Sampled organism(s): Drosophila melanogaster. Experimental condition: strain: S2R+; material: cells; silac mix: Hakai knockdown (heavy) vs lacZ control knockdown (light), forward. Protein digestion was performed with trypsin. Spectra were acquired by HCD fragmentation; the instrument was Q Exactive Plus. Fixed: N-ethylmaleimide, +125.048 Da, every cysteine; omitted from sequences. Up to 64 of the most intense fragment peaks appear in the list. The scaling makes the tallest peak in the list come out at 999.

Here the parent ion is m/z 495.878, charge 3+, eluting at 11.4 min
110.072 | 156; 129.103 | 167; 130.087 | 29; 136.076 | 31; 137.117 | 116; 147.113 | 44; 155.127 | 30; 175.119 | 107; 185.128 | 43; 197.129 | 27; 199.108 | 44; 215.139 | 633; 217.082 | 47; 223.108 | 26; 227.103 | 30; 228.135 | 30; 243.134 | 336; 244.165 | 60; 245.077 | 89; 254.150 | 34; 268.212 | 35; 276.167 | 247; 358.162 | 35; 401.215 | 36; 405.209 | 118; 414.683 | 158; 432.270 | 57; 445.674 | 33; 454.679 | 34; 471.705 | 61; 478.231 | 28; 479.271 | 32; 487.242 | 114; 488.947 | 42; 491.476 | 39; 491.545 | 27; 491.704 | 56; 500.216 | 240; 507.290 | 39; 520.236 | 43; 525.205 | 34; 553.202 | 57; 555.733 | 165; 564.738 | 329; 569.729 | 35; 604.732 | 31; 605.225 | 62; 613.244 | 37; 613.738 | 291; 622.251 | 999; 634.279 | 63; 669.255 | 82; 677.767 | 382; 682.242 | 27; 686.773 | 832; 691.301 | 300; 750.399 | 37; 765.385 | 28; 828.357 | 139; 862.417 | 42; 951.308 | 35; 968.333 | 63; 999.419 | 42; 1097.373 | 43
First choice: IEDEGNHGNDETR - very high
Modified residues: none; Formula: C57H88N20O27; Cleavages seen: 12 of 12; Source protein: Headcase protein (heca, Q9N2M8); Location: 468-480; Species: Drosophila melanogaster; Neutral mass: 1484.612 Da
Ion assignments: 110.072 is immonium H; 175.119 is y1; 215.139 is a2; 217.082 is internal-ED-CO; 243.134 is b2; 245.077 is internal-ED; 276.167 is y2; 358.162 is b3; 405.209 is y3; 414.683 is y7^2; 471.705 is y8^2; 491.704 is y9-NH3^2; 500.216 is y9^2; 520.236 is y4; 555.733 is y10-H2O^2; 564.738 is y10^2; 613.244 is y11-H2O^2; 613.738 is y11-NH3^2; 622.251 is y11^2; 634.279 is y5; 677.767 is y12-H2O^2; 686.773 is y12^2; 691.301 is y6; 828.357 is y7; 999.419 is y9